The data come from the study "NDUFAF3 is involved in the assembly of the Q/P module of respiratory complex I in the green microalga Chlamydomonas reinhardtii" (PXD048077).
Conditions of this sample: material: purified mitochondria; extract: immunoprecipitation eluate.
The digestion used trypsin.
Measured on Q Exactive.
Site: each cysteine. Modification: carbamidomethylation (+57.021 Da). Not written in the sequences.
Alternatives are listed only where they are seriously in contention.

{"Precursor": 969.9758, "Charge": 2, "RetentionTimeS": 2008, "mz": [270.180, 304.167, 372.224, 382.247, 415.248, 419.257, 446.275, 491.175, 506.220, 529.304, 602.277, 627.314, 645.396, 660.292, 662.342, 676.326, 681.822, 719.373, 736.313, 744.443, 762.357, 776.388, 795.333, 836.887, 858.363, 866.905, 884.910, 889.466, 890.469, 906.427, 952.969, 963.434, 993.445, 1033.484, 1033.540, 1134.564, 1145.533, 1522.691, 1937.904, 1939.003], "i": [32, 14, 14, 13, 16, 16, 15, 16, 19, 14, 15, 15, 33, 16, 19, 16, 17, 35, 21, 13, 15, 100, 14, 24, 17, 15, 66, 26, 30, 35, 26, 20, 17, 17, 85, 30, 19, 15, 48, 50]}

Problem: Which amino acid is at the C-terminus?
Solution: R = arginine.

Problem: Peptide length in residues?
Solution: Length: 20 residues.

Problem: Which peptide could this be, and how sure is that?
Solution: AVVFGSDETGSLGGGTDTLR [0.99]

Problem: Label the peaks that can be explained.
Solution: b3 at 270.180, y3-17 at 372.224, y6 at 662.342, b7 at 676.326, y7 at 719.373, y8 at 776.388, y18^2 at 884.910, y9 at 889.466, b9 at 906.427, b10 at 963.434, y11 at 1033.540, y12 at 1134.564, b12-18 at 1145.533, y16 at 1522.691

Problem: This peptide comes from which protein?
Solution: RCC1-like domain-containing protein (CHLRE_01g025900v5, A0A2K3E6F1), residues 275 to 294.

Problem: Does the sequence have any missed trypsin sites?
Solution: Missed sites: 0.